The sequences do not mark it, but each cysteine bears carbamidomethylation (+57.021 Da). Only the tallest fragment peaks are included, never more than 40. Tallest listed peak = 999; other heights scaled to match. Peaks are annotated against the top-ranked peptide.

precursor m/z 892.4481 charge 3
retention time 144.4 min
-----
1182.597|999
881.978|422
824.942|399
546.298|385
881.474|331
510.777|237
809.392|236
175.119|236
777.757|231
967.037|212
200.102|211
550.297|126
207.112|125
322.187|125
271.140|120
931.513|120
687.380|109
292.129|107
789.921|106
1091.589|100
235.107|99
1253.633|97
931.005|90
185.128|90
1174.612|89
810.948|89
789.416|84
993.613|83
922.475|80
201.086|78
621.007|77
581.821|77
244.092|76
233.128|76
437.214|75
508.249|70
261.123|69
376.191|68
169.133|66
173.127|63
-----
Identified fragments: y_1 175.12, y_2 322.19, y_4 508.25, y_7 809.39, y_8 922.48, y_10 1182.60, y_11 1253.63, b_2 201.09, b_4 437.21, b_5 550.30, b_9++ 510.78, b_10 1091.59, b_10++ 546.30, b_11++ 581.82, internal-LA 185.13, internal-YA-CO 207.11, internal-PY-CO 233.13, internal-YA 235.11, internal-PY 261.12
Best hit: EAVHIPPLYAAEMAPYLAMVGEFR 99%
Mass error: -2.3 ppm | Intensity explained: 52% | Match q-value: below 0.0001 | Neutral mass: 2674.322 Da | Residues the ladder does not order: E1-A2, V3-H4, P6-Y9, E12-M13, P15-Y16, A18-V20, G21-E22

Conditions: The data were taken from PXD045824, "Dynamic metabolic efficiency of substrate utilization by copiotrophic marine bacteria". The study covers Alteromonas macleodii and Ruegeria pomeroyi DSS-3. Sample conditions: strain: DSS-3; material: cells; medium: acetate. The enzyme used for digestion was trypsin. Recorded on Orbitrap Fusion.